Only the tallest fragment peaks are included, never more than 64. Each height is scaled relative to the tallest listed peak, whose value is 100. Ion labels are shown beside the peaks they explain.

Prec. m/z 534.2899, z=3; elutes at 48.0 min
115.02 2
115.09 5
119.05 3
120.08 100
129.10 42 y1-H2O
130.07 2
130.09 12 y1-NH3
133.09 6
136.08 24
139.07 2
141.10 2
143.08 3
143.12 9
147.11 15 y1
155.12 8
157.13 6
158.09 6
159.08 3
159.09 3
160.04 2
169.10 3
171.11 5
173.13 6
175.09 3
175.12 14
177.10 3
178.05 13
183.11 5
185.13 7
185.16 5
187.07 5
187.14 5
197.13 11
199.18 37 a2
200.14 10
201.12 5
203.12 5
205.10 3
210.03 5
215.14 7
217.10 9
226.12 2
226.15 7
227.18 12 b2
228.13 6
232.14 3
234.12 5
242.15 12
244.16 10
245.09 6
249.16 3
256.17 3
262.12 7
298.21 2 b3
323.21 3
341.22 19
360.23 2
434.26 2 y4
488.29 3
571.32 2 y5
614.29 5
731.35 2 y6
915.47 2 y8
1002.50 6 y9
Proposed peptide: LLAAVMSALC(cam)HTSVK - 0.99
Modifications: carbamidomethylation on C10
Elemental formula: C69H121N19O20S2
Explained intensity: 25%
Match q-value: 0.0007
Observed mass: 1599.848 Da
Residues whose order the peaks leave open: A4-M6, A8-L9, T12-V14

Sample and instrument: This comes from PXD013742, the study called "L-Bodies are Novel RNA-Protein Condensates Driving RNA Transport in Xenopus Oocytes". The sample originates from Xenopus laevis. Formaldehyde cross-linked oocyte lysate, Sephacryl S400 size-exclusion, immunoprecipitation of void fractions, tryptic digestion, C18 Sep-Pak desalting; 90 min reversed-phase C18 gradient on Agilent 1200 HPLC with Q Exactive Plus. Sample conditions: material: oocyte lysate, cross-linked, size-exclusion void-volume fractions; time: stage II oocyte. Protein digestion was performed with trypsin.